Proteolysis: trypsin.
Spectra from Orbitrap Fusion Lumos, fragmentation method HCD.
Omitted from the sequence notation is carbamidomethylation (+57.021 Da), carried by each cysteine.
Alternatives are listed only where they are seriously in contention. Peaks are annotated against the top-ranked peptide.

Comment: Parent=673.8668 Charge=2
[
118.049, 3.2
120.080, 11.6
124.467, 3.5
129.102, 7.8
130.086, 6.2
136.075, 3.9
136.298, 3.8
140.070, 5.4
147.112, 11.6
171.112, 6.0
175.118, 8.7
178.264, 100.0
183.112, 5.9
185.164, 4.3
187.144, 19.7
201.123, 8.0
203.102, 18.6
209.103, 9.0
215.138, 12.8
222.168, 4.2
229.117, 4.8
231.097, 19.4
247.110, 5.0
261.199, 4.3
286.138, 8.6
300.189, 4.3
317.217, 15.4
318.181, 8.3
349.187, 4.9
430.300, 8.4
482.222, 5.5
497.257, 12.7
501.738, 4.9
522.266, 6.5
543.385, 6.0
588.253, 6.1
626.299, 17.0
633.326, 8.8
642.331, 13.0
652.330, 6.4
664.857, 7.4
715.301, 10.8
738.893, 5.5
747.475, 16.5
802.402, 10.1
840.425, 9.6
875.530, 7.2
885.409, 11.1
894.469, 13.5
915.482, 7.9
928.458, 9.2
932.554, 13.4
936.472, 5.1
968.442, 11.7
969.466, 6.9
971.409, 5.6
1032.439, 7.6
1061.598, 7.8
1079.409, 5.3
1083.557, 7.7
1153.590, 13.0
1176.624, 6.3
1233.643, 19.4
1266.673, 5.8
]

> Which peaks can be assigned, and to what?
y1 +K	147.112
y3 +AV	317.217
y4 +I	430.300
y5 +L	543.385
y7 +GF	747.475
y8 +Q	875.530
y9 +G	932.554
y10 +E	1061.598
y11 +D	1176.624
y12 +G	1233.643
b2 +IG	171.112
b3 +D	286.138
y1-H2O	129.102
y1-NH3	130.086
y3-NH3	300.189
parent-H2O++	664.857
int. GFL	318.181
imm. F	120.080

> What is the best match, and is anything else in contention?
- IGDEGQGFLIAVK, probability 99%

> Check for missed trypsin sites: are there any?
The peptide contains none.